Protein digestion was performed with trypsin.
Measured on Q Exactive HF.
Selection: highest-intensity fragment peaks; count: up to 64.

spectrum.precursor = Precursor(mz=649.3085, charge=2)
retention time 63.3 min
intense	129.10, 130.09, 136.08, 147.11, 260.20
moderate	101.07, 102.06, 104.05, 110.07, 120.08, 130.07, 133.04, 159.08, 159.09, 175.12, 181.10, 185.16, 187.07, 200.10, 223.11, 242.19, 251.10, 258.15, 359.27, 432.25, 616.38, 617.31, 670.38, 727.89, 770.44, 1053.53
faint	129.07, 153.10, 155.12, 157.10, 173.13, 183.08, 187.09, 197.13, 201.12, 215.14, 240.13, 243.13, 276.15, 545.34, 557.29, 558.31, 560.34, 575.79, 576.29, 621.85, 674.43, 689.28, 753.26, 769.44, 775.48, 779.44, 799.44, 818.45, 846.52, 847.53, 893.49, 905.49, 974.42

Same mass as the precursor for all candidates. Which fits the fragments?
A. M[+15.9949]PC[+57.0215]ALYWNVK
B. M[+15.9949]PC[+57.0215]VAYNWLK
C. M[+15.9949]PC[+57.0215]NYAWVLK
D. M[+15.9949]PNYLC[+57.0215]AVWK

Option C: M[+15.9949]PC[+57.0215]NYAWVLK.

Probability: 0.99
Fragment matches:
- y1-H2O+, 129.10
- y1+, 147.11
- immonium Y, 136.08
- y1-NH3+, 130.09
- y2+, 260.20
- immonium W, 159.09
- y2-H2O+, 242.19
- b2-CH4SO+, 181.10
- y3+, 359.27
- p-CH4SO++, 617.31
- y8+, 1053.53
- immonium C(cam), 133.04
- y5+, 616.38
- immonium M, 104.05
- y4+, 545.34
- y7+, 893.49
- b8-CH4SO+, 974.42
- y6+, 779.44
- b6-CH4SO+, 689.28
- y9++, 575.79